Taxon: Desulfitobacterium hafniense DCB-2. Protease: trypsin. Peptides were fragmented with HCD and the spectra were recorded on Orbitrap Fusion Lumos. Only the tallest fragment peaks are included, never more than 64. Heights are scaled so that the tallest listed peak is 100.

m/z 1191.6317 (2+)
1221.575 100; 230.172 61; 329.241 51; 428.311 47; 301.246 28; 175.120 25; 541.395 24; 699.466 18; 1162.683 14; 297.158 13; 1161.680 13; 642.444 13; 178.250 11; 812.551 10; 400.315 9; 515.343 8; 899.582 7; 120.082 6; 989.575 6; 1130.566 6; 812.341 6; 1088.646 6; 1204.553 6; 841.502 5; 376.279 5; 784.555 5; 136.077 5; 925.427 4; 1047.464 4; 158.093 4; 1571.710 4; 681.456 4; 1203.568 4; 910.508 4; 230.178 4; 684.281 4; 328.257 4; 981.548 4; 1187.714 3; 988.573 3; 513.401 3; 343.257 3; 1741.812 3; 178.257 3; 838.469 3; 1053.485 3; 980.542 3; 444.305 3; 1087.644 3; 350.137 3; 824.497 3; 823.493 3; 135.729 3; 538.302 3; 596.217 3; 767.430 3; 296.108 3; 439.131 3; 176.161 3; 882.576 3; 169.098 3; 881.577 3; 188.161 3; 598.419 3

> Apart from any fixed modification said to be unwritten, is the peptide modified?
Modified: yes (a TMT 6/10/11-plex tag on the N-terminus and carbamidomethylation on C17).

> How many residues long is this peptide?
Residues: 20.

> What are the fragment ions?
175.120 → y1 +R
684.281 → y5
812.341 → y7 +GA
925.427 → y8 +L
1053.485 → y9 +Q
1221.575 → y11 +PA
329.241 → b1 +[+229.1629]-V
428.311 → b2 +V
541.395 → b3 +L
642.444 → b4 +T
699.466 → b5 +G
812.551 → b6 +I
899.582 → b7 +S
1161.680 → b9 +FD
158.093 → y1-NH3
596.217 → y4-NH3
1203.568 → y11-H2O
1204.553 → y11-NH3
681.456 → b5-H2O
881.577 → b7-H2O
301.246 → a1
400.315 → a2
513.401 → a3
784.555 → a6
169.098 → PA internal
297.158 → PAQ internal
350.137 → SFD internal
439.131 → C[+57.0215]YD internal
538.302 → PAQLGA internal
120.082 → imm F
136.077 → imm Y
230.172 → tag ion
882.576 → b7-H2O+i
1162.683 → b9+i

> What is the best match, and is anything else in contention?
[+229.1629]-VVLTGISFDPAQLGAAC[+57.0215]YDR (confident, 99%)

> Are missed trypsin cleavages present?
Zero.

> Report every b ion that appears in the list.
b1, b2, b3, b4, b5, b6, b7 and b9.

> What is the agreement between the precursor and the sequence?
The calculated m/z is 1191.6199, so the error is +9.9 ppm.

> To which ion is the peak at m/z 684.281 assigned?
m/z: 684.281 | Ion: y5 | Description: the last 5 residues (ACYDR), charge 1+